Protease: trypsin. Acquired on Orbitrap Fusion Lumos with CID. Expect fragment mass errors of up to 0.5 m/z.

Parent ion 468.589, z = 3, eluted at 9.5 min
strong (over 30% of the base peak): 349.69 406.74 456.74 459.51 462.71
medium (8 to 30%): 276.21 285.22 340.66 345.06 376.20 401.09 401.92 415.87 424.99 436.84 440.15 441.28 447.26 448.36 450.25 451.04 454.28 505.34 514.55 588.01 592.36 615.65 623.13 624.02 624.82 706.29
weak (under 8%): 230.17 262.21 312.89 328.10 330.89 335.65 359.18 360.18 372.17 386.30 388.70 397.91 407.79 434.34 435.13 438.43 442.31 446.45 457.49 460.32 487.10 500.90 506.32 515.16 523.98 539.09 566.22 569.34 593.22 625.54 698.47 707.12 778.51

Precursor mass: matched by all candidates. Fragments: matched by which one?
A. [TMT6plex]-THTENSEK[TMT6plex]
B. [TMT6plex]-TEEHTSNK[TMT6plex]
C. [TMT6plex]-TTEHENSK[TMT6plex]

Option A: [TMT6plex]-THTENSEK[TMT6plex]. Matching the b and y ions to the spectrum gives 12 for A, 6 for B and 7 for C.

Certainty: 99%
Annotated peaks:
462.71: prec-H2O+++
406.74: b5++
349.69: b4++
706.29: y4
505.34: y2
376.20: y1
592.36: y3
340.66: b4-H2O++
450.25: b6++ or b2-H2O
285.22: b3++
506.32: y2 13C
698.47: b4
707.12: y4 13C
593.22: y3 13C
569.34: b3